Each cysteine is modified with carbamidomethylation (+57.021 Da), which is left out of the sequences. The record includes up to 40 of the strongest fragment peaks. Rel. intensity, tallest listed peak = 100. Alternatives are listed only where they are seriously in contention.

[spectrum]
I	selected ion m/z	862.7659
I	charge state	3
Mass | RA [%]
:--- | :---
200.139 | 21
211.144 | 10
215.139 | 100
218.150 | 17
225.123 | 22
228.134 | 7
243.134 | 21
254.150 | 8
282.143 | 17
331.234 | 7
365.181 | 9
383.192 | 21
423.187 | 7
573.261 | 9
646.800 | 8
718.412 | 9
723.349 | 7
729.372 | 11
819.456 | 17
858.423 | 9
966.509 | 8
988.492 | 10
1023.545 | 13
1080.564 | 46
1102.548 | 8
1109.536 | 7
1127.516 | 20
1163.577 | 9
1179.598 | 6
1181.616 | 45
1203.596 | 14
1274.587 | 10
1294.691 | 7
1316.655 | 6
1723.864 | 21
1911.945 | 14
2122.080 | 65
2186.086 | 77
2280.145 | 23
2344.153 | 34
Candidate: EIGTPIIM[Oxidation]HDFLTGGFTANTTLAK with a sodium ion in place of a proton (+21.982 Da) (unlocalised) (prob. 85%); alternatively another sequence or form (prob. 15%)
From protein: Ribulose bisphosphate carboxylase large chain (cbbL, Q44176); Precursor neutral mass: 2585.276 Da
Annotated peaks:
y2-H2O: 200.139
internal-PI: 211.144
a2: 215.139
y2: 218.150
b2-H2O: 225.123
b2: 243.134
b3-H2O: 282.143
y3: 331.234
b4-H2O: 383.192
b10^2: 573.261
b11^2: 646.800
y7: 718.412
y8: 819.456
y16^2: 858.423
y18^2: 988.492
y10: 1023.545
y11: 1080.564
b10-H2O: 1127.516
y22-H2O^2: 1163.577
y12: 1181.616
b11-H2O: 1274.587
y13: 1294.691
y18-CH4SO: 1911.945
y20-CH4SO: 2122.080
y20: 2186.086
y22-CH4SO: 2280.145
y22: 2344.153

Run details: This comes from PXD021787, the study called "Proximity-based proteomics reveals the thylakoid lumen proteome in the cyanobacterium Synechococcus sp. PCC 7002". Species in the dataset: Synechococcus sp. and Picosynechococcus sp. PCC 7002. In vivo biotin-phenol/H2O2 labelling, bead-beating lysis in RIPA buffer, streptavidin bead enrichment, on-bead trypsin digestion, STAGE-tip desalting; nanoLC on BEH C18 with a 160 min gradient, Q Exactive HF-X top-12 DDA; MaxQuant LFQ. The sample: strain: PCC 7002; material: cells; medium: A+ medium, 37 °C, continuous light; treatment: biotin-phenol 2.5 mM 30 min then H2O2 10 mM 1 min (APEX2 labelling); extract: streptavidin enrichment of biotinylated proteins, on-bead trypsin digest. Peptides were produced with trypsin as the protease. Which instrument? Q Exactive HF-X. Multiply charged fragments may be listed at their singly charged m/z, since the data were charge-deconvoluted.